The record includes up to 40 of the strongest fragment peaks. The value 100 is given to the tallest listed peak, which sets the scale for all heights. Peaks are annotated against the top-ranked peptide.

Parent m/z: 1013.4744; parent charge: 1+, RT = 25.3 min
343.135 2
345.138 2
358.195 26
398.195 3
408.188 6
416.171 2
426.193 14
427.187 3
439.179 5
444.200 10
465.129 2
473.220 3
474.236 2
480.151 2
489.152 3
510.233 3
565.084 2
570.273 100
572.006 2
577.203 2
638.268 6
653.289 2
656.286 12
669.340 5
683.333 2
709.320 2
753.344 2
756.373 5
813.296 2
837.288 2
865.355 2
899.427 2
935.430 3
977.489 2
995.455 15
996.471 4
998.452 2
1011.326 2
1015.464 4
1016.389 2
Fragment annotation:
mz,ion
358.195,y3 +PEL
473.220,y4 +D
570.273,y5 +P
669.340,y6 +V
756.373,y7 +S
345.138,b3 +QES
656.286,b6 +VPD
426.193,b4-H2O
638.268,b6-H2O
865.355,b8-NH3
995.455,prec-H2O
439.179,internal-PDPE
996.471,prec-H2O isotope
Call: QESVPDPEL [secure]
PTMs: none; Theoretical neutral mass: 1012.4713 Da; Bond coverage: 5 of 8; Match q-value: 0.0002; From protein: Ubiquitin-like protein 7 (UBL7, Q96S82); Position in protein: 52-60; Protein's organism: Homo sapiens; Residues whose order the peaks leave open: Q1-E2, P7-L9

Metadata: The biological source of the sample is Homo sapiens. Sample conditions: material: pleural effusion cells; clinical group: epithelioid malignant pleural mesothelioma; extract: HLA class I peptides (W6/32 immunoprecipitation). Protease digestion: not performed. Measured on Bruker Daltonics timsTOF series.